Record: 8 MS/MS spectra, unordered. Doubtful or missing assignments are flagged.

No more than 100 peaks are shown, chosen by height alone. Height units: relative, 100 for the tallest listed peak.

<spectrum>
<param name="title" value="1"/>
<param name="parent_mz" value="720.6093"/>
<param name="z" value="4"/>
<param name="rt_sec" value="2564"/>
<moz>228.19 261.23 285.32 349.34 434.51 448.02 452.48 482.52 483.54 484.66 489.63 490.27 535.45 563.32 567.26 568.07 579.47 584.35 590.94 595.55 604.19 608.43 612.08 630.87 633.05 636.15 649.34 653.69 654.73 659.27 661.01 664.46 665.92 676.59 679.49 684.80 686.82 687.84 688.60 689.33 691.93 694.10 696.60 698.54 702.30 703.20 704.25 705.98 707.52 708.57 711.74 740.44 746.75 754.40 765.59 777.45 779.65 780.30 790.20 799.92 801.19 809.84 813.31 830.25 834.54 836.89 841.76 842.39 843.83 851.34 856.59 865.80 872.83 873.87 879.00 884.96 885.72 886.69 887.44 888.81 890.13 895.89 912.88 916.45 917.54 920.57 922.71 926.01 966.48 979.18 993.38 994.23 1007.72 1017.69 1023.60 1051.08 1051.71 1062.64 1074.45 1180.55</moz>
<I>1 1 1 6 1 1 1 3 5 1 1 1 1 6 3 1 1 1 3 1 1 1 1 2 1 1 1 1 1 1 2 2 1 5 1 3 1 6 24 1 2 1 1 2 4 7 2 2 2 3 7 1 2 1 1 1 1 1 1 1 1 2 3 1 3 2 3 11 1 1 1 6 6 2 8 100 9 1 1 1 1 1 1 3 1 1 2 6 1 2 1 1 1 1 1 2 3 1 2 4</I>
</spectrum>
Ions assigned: y11 2+ 567.26, y24 3+ 842.39, y26 3+ 884.96, y17 2+ 916.45
Suggested sequence: NLGASTVNAGYPVDHLHPGPFIADAM(ox)AK - 0.90
Error: +0.3 ppm | Share of listed intensity explained: 35% | Bond coverage: 4 of 27 | Precursor neutral mass: 2878.408 Da

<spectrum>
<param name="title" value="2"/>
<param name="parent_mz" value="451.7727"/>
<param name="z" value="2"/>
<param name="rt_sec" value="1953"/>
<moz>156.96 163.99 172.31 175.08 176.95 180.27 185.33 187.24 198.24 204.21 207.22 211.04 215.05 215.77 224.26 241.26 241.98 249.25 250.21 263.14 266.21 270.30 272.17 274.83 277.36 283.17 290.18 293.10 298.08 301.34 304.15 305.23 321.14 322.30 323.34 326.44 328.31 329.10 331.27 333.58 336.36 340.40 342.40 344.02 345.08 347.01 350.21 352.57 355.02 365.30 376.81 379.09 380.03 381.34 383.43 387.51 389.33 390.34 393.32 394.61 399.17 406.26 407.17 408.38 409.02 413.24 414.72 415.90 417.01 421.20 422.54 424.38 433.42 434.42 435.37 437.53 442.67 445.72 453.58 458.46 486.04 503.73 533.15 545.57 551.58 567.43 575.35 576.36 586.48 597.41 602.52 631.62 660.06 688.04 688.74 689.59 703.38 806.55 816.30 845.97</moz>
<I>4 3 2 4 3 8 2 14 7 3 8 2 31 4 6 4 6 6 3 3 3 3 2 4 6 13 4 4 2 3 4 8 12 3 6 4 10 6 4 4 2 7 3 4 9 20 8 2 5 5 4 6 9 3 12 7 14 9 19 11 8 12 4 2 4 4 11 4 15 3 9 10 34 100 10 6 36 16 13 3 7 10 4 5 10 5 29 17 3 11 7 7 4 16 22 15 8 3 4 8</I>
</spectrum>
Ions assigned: none made
Suggested sequence: unknown
Precursor neutral mass: 901.531 Da

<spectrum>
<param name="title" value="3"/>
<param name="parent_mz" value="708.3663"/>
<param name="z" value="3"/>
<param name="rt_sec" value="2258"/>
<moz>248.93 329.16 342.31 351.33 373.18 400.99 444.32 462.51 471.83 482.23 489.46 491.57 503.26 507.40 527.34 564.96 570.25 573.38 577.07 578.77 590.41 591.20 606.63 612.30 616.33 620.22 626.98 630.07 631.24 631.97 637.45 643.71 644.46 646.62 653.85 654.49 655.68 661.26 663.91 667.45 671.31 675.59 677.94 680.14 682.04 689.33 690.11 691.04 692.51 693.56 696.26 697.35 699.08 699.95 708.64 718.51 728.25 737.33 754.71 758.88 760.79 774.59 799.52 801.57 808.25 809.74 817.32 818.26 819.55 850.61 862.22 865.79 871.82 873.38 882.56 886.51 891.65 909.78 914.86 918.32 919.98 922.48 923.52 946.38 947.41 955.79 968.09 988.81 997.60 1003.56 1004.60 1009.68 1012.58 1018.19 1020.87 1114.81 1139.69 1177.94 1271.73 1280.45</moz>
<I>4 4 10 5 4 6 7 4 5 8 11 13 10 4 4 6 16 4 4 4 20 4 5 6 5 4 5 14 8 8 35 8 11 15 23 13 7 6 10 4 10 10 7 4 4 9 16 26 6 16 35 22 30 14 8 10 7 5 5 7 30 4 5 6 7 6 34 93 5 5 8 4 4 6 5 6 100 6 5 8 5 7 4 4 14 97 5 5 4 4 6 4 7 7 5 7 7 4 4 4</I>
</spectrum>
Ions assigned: none made
Suggested sequence: not identified
Precursor neutral mass: 2122.077 Da

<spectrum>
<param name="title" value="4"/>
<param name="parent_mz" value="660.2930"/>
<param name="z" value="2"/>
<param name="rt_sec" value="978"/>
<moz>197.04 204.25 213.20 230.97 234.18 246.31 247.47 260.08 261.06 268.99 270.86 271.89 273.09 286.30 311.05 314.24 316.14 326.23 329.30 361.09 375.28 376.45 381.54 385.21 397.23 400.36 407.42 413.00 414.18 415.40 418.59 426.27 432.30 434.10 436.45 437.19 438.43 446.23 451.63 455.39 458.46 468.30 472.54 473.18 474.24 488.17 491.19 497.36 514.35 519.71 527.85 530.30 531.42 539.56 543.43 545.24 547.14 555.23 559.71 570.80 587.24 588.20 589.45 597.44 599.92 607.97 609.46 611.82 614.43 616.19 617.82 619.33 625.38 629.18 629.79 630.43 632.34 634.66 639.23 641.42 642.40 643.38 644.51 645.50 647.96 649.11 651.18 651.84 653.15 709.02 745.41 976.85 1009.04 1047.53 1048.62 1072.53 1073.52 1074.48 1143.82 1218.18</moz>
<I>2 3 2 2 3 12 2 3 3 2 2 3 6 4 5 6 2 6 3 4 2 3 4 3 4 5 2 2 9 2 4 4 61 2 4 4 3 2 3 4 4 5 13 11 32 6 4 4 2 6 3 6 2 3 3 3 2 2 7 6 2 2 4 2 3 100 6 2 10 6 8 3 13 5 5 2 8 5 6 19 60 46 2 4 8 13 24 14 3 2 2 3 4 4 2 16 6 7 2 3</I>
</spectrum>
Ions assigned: none made
Suggested sequence: none found
Precursor neutral mass: 1318.571 Da

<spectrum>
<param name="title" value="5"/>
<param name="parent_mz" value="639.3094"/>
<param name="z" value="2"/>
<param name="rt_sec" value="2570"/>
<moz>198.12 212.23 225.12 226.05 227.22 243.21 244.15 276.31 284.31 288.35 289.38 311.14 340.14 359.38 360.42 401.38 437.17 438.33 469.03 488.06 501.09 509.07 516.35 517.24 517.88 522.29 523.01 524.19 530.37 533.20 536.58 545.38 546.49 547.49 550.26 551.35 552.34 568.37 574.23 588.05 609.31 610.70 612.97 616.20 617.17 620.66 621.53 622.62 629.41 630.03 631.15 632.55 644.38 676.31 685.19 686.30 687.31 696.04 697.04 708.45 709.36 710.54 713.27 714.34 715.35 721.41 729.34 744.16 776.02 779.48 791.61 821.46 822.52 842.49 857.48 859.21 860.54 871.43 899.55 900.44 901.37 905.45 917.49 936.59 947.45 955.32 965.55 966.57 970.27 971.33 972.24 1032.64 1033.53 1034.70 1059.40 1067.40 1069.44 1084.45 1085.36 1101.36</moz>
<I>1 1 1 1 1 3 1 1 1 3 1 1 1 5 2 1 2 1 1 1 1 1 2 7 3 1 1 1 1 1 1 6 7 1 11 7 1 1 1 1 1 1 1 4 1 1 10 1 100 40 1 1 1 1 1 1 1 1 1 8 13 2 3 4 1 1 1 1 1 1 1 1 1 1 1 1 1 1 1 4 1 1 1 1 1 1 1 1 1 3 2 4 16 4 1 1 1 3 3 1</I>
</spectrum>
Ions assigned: y2 288.35, y4 516.35, y8 2+ 517.88, b5-H2O 616.20, b5-H2O isotope 617.17, prec-H2O 2+ 630.03
Suggested sequence: ENENFQDLLR - 0.40; else anything else - 0.60
Precursor neutral mass: 1276.604 Da

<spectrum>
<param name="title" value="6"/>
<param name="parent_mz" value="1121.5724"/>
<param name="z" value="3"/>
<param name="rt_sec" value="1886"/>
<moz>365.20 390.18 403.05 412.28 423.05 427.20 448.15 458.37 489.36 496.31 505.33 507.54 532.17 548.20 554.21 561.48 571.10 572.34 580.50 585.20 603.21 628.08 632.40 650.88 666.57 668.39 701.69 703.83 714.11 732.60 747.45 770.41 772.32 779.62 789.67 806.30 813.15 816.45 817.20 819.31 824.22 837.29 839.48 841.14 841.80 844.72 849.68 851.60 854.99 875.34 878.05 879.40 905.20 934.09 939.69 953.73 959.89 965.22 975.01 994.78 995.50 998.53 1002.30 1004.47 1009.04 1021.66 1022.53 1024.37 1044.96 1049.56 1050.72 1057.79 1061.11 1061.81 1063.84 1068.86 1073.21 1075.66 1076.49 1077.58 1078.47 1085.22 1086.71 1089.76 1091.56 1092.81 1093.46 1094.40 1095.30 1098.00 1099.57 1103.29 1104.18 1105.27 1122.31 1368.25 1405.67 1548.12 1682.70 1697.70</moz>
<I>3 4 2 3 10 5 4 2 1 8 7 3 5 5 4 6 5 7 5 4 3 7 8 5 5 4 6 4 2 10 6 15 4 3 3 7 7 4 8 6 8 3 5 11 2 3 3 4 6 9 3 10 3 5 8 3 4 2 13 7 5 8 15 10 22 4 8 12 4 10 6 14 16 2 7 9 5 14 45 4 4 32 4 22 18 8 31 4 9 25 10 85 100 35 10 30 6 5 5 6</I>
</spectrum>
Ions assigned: none made
Suggested sequence: no confident match
Precursor neutral mass: 3361.695 Da

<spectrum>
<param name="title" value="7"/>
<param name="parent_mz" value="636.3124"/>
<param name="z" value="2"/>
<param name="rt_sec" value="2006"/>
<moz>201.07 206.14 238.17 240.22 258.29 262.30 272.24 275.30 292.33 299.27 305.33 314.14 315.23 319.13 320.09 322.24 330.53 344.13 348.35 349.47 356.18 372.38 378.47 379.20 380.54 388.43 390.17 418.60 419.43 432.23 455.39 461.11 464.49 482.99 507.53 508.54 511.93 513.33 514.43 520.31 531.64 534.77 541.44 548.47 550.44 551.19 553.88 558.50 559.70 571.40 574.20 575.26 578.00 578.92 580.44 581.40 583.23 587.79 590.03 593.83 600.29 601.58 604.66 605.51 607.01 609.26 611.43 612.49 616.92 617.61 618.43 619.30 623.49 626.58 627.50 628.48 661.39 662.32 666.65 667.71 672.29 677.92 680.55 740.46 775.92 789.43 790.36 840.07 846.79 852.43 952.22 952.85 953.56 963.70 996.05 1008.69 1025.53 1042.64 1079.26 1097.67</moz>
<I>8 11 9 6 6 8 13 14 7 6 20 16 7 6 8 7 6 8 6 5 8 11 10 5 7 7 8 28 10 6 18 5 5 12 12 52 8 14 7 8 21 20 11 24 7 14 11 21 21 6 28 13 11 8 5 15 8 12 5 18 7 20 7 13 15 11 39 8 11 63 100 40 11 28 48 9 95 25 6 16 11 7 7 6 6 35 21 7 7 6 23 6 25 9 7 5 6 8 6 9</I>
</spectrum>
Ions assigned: a3 292.33, b3 320.09, y3 388.43, a4 455.39, y8 2+ 558.50, y4 574.20, y4 isotope 575.26, b5 611.43, b5 isotope 612.49, prec-H2O 2+ 627.50, y5 661.39, y5 isotope 662.32, y6 789.43, y6 isotope 790.36, b9 1097.67
Suggested sequence: VGYYQSWNVR - 0.90
Error: +0.6 ppm | Share of listed intensity explained: 25% | Bond coverage: 7 of 9 | Precursor neutral mass: 1270.610 Da

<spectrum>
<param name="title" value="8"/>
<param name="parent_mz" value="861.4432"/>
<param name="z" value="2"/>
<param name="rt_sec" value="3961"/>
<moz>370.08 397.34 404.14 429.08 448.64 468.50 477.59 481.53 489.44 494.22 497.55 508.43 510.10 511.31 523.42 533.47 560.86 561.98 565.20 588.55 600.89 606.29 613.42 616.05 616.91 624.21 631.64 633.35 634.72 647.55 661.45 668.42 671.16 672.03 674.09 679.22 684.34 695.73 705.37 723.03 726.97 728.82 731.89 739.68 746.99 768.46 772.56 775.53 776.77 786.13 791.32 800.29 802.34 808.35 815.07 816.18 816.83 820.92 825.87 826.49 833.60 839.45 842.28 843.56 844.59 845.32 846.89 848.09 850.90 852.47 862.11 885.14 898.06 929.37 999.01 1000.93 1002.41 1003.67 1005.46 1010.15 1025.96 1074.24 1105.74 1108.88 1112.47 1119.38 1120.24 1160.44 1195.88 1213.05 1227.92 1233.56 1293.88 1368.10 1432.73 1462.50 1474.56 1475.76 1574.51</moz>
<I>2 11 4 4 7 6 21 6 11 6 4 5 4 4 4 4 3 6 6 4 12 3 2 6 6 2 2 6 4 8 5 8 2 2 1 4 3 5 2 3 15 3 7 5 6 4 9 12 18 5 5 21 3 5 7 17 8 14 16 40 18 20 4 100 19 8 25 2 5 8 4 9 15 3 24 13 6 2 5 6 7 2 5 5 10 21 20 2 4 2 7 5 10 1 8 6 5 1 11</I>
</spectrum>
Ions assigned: none made
Suggested sequence: no reliable match
Precursor neutral mass: 1720.872 Da

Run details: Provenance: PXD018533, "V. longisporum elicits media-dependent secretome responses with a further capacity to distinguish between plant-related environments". The sample was obtained from Verticillium longisporum. The study compares the secreted proteins (exoproteome) of the vascular plant pathogen Verticillium longisporum grown in different media, including non-plant media, pectin-rich simulated xylem medium and xylem sap extracted from Brassica napus. Pre-grown mycelium was shifted into each medium for four days, and supernatant proteins were analysed by gel-based label-free LC-MS/MS. Sample details: strain: Vl43; material: culture supernatant (exoproteome); medium: simulated xylem medium; time: 4 days in test medium after 4 days pre-culture. Peptides were generated by digestion with trypsin. Mass spectrometer LTQ Orbitrap Velos, fragmentation CID. The fragment scans are low resolution (about ±0.5 m/z).